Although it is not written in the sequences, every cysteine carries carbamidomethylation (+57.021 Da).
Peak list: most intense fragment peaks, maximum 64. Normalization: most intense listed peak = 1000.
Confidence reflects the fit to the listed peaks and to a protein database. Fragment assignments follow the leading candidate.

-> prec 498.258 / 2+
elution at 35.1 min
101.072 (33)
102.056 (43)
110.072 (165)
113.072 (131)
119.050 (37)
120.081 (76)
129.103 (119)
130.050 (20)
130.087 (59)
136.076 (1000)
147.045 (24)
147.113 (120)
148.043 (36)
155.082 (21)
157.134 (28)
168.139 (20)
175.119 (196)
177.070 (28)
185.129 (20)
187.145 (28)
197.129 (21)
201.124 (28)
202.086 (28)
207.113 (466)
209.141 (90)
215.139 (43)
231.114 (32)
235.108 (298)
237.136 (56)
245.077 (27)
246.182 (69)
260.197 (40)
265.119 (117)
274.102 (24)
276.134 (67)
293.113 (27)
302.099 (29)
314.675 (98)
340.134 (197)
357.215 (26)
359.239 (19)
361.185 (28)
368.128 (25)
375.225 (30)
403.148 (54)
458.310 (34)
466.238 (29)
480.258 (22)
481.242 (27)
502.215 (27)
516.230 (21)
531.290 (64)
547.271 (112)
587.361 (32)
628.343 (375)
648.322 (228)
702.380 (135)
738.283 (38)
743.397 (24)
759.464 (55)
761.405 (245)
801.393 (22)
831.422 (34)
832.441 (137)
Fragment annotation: 147.113 -> y1 +K | 246.182 -> y2 +V | 375.225 -> y3 +E | 547.271 -> y5 +GD | 648.322 -> y6 +T | 761.405 -> y7 +L | 832.441 -> y8 +A | 235.108 -> b2 +YA | 129.103 -> y1-H2O | 130.087 -> y1-NH3 | 357.215 -> y3-H2O | 743.397 -> y7-H2O | 207.113 -> a2 | 157.134 -> internal AL-CO | 185.129 -> internal AL | 187.145 -> internal LT-CO | 197.129 -> internal LT-H2O | 215.139 -> internal LT | 245.077 -> internal DE | 274.102 -> internal TGD | 302.099 -> internal GDE | 403.148 -> internal TGDE | 102.056 -> imm E | 136.076 -> imm Y
Proposed peptides:
#1 YALTGDEVK - 99%
PTMs: none
Share of listed intensity explained: 56%
Bonds covered: 7 of 8
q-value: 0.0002
Precursor neutral mass: 994.501 Da
Order not shown by the fragments: G5-D6

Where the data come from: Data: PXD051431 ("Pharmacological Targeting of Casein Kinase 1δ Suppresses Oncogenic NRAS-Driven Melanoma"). The sample is from Homo sapiens. Sample details: strain: SK-MEL-103; material: cells; treatment: bait: FLAG-S-NRAS Q61R; extract: tandem affinity purification (anti-FLAG then S-protein). The protease used was trypsin. Recorded with HCD fragmentation (instrument: Q Exactive).